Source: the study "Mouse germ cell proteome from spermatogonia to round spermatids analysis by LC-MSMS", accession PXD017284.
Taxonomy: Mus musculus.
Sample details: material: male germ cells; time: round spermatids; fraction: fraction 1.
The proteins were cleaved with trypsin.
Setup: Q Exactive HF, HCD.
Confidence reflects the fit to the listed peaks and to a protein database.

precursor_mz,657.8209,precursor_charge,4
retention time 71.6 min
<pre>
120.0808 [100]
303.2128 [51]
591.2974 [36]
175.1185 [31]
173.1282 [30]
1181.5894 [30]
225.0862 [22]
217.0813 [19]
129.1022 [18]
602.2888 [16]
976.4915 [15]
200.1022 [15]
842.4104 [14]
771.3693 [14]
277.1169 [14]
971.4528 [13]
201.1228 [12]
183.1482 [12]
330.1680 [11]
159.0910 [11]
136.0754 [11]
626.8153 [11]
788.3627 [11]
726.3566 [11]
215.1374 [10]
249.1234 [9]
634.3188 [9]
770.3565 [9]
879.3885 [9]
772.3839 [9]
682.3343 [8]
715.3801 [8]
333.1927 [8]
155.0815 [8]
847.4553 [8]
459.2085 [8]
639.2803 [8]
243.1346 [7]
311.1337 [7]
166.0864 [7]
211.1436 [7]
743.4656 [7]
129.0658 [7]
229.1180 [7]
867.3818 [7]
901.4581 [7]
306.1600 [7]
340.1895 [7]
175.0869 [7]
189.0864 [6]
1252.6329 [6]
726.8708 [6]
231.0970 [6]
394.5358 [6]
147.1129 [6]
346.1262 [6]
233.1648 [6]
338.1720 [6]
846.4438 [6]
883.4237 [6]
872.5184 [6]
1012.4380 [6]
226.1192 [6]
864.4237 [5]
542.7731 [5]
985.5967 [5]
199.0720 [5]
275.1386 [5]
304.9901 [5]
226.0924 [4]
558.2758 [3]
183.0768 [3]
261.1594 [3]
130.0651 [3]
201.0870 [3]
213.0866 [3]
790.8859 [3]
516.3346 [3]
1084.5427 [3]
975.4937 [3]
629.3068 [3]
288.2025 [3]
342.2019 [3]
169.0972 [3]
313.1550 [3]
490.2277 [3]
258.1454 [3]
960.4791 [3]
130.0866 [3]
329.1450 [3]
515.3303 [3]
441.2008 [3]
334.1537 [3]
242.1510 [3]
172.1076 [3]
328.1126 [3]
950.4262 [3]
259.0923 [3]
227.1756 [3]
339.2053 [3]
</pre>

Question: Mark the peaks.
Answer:
  120.0808 imm F
  169.0972 internal-AP
  172.1076 internal-AQ-28
  175.1185 y1
  183.0768 internal-EA-18
  183.1482 internal-PI-28
  189.0864 a2
  199.0720 b2-18
  200.1022 internal-AQ
  201.0870 internal-EA
  201.1228 internal-DI-28
  211.1436 internal-PI
  213.0866 internal-TE-18
  215.1374 internal-EI-28
  217.0813 b2
  227.1756 internal-IL
  229.1180 internal-DI
  231.0970 internal-TE
  233.1648 internal-IF-28
  243.1346 internal-EI
  249.1234 internal-FE-28
  261.1594 internal-IF
  277.1169 internal-FE
  303.2128 y2
  311.1337 internal-EAQ-18
  328.1126 internal-DTE-18
  329.1450 internal-EAQ
  330.1680 b3
  342.2019 internal-DIL
  346.1262 internal-DTE
  394.5358 y10(3+)
  459.2085 internal-LDTE
  542.7731 y9(2+)
  558.2758 b5
  591.2974 y10(2+)
  626.8153 y11(2+)
  634.3188 y5
  682.3343 y12-17(2+)
  726.3566 y13(2+)
  770.3565 b7-18
  771.3693 y6
  788.3627 b7
  790.8859 y14(2+)
  842.4104 y7
  864.4237 y15(2+)
  901.4581 b8
  971.4528 y8
  976.4915 y17-18(2+)
  1084.5427 y9
  1181.5894 y10
  1252.6329 y11

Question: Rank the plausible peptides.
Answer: TDILDTEIFEAQAPIEAHSEDKR 99%

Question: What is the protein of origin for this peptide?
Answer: PHD finger protein 3 (Phf3, B2RQG2), residues 755 to 777.